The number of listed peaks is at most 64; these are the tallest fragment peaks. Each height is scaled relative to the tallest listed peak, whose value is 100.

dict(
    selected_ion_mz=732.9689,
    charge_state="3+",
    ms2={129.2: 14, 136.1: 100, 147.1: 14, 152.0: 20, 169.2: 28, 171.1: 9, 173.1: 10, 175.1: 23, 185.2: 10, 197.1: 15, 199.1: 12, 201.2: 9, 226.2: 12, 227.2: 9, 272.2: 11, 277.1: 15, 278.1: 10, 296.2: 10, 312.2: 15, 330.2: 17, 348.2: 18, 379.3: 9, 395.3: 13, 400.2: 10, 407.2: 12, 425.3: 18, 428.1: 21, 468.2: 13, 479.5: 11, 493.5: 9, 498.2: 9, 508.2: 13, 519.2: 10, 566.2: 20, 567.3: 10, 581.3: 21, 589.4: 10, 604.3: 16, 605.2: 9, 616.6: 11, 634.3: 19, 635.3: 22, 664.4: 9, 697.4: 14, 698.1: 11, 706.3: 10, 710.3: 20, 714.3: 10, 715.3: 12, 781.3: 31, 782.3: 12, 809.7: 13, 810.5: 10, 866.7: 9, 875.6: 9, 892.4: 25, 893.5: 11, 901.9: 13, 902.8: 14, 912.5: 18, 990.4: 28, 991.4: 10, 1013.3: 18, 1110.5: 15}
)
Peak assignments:
136.1 imm. Y
173.1 a2
175.1 y1
201.2 b2
395.3 y3
407.2 b4-H2O
425.3 b4
581.3 y5
604.3 y11++
710.3 y6
781.3 y7
782.3 y7 iso1
892.4 b9-H3PO4
893.5 b9-H3PO4 iso1
901.9 b17++
912.5 y8
990.4 b9
991.4 b9 iso1
1110.5 y10
Candidate sequences: {"SISHPES(ph)GDPPTMAEGEGYR": "70%", "SIS(ph)HPESGDPPTMAEGEGYR": "25%"}
Positional isomers that this scan does not fully resolve.
Protein's organism: Mus musculus

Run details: The specimen is from Mus musculus. The spectra were recorded on Orbitrap Fusion Lumos. Low-resolution MS/MS; allow 0.5 m/z on fragment masses.